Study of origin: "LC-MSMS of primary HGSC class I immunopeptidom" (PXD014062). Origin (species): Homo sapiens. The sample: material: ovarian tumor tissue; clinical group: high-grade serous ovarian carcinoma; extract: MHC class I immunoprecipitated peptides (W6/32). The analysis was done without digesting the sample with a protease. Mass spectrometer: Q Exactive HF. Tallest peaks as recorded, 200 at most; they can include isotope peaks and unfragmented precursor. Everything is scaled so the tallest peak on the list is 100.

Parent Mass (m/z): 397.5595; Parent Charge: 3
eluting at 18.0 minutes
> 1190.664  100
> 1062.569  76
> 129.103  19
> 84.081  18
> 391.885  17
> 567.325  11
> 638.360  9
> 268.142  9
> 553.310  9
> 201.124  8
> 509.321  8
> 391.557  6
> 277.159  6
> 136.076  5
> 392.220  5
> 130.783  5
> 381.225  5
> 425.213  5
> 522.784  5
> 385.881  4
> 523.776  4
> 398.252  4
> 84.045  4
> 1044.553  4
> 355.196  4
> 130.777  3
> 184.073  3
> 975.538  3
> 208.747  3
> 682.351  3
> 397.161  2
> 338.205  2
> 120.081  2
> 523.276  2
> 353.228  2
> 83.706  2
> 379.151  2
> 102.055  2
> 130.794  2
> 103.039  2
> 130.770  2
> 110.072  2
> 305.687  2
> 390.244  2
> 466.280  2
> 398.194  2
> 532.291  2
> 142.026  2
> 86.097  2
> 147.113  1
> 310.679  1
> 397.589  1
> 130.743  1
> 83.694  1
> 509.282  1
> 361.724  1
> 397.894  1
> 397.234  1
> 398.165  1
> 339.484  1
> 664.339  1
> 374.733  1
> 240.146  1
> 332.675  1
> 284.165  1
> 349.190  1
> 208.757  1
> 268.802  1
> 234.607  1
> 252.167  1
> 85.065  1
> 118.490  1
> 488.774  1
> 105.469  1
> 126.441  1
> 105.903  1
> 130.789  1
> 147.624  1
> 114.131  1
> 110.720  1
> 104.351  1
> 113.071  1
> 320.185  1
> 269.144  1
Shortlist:
1) (-17.03)-QRLKEYRSK 99%
Mods: cyclisation to pyroglutamate on the N-terminus
Monoisotopic mass: 1189.6568 Da
Precursor mass error: -0.1 ppm
Explained intensity: 56%
Cleavages seen: 6 of 8
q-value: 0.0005
Source protein: Large ribosomal subunit protein eL13 (RPL13, P26373)
Species: Homo sapiens
Measured neutral mass: 1189.657 Da
Residues whose order the peaks leave open: Q1-R2, R7-S8
Fragment assignments: {"147.11": "y1", "390.24": "y3", "553.31": "y4", "277.16": "y4 2+", "682.35": "y5", "268.14": "b2", "381.23": "b3", "509.32": "b4", "638.36": "b5", "1044.55": "b8", "522.78": "b8 2+", "129.10": "y1-H2O", "664.34": "y5-H2O", "332.68": "y5-H2O 2+", "310.68": "b5-H2O 2+", "84.05": "a1", "240.15": "a2", "353.23": "a3", "391.56": "prec-H2O 3+", "391.89": "prec-NH3 3+", "1190.66": "prec", "84.08": "imm K-NH3", "86.10": "imm L/I", "102.06": "imm E", "136.08": "imm Y", "269.14": "b2 13C", "392.22": "prec-NH3 3+ 13C"}